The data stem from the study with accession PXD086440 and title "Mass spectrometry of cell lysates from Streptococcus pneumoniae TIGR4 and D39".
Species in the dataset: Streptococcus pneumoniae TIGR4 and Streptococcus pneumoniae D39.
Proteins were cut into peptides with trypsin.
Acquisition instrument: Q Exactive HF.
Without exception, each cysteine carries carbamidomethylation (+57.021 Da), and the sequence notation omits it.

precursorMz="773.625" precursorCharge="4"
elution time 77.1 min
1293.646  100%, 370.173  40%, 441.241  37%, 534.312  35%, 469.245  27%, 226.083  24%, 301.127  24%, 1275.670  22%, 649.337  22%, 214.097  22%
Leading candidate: WNLGDGTITENEPSANVPDFTALDHHLK, low
Fragment ions:
301.127  b2
370.173  internal PSAN
534.312  y4
649.337  y5
1275.670  y11-H2O
1293.646  y11